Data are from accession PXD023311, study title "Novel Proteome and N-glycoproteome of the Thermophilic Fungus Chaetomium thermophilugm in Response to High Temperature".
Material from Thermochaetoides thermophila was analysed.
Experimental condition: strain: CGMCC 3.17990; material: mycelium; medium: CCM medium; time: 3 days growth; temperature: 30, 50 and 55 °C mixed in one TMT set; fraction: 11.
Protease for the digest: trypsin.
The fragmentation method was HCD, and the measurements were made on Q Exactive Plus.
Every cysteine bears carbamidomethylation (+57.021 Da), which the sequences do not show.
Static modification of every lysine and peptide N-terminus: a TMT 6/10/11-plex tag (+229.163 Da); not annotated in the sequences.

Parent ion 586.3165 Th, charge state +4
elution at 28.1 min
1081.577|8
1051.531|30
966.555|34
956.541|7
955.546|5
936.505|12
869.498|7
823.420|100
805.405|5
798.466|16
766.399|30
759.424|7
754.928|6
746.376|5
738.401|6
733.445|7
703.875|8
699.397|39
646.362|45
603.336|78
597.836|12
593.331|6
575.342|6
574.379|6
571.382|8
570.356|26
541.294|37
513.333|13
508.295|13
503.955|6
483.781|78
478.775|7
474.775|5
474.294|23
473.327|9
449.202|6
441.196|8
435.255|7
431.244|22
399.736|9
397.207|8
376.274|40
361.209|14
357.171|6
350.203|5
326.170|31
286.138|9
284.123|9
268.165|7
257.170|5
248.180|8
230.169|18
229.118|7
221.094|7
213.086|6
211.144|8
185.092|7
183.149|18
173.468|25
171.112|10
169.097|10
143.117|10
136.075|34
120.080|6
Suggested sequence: MIEYGLDPLDPAVEGHK - 0.99
Elemental formula: C100[13C]8H170N22[15N]2O31S
Calculated monoisotopic mass: 2341.2394 Da
Precursor error: -1.1 ppm
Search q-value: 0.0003
Ion assignments: 376.274 -> y1 | 513.333 -> y2 | 257.170 -> y2++ | 570.356 -> y3 | 699.397 -> y4 | 350.203 -> y4++ | 798.466 -> y5 | 399.736 -> y5++ | 869.498 -> y6 | 435.255 -> y6++ | 966.555 -> y7 | 483.781 -> y7++ | 1081.577 -> y8 | 541.294 -> y8++ | 597.836 -> y9++ | 646.362 -> y10++ | 431.244 -> y10+++ | 703.875 -> y11++ | 361.209 -> b1 | 474.294 -> b2 | 603.336 -> b3 | 766.399 -> b4 | 823.420 -> b5 | 936.505 -> b6 | 1051.531 -> b7 | 474.775 -> y7-H2O++ | 805.405 -> b5-H2O | 575.342 -> a3 | 738.401 -> a4 | 143.117 -> GL-CO internal | 169.097 -> PA internal | 171.112 -> GL internal | 183.149 -> PL-CO internal | 185.092 -> DP-CO internal | 211.144 -> PL internal | 213.086 -> DP internal | 229.118 -> LD internal | 268.165 -> PAV internal | 284.123 -> DPA internal | 286.138 -> GLD internal | 326.170 -> LDP internal | 397.207 -> LDPA internal | 441.196 -> DPLD internal | 449.202 -> YGLD internal | 593.331 -> PLDPAV internal | 136.075 -> imm. Y | 230.169 -> whole tag